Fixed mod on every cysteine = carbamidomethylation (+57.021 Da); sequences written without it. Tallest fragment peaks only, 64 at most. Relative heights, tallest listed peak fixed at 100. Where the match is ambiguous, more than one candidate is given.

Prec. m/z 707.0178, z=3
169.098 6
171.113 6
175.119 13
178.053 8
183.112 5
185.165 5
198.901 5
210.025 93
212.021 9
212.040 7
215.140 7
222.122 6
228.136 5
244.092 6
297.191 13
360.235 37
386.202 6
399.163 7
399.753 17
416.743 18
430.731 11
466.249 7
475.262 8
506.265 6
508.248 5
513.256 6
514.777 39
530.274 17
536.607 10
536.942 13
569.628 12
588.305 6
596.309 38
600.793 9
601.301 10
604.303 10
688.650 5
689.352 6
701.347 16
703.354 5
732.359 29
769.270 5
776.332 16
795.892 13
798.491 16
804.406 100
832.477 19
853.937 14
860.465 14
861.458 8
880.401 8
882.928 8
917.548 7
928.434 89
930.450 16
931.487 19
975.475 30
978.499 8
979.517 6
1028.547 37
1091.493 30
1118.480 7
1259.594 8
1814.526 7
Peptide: IRMEPWDYPAKQEDKGR - 0.99
Chemical formula: C93H143N27O28S; Intensity explained: 45%; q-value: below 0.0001; Residues whose order the peaks leave open: I1-E4, P5-D7, K15-G16
Fragment assignments:
internal PA: 169.098
y1: 175.119
internal PAK: 297.191
y3: 360.235
internal KQE: 386.202
internal PWD: 399.163
y7^2: 430.731
y8^2: 466.249
y4: 475.262
y9-NH3^2: 506.265
y9^2: 514.777
b4: 530.274
y10^2: 596.309
y5: 604.303
prec-NH3^3: 701.347
y6: 732.359
y7: 860.465
b14^2: 880.401
b7: 928.434
y8: 931.487
y9: 1028.547
b8: 1091.493
b10: 1259.594

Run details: The study's record names Homo sapiens and Mus musculus. Proteolysis: trypsin. Data acquired on Q Exactive.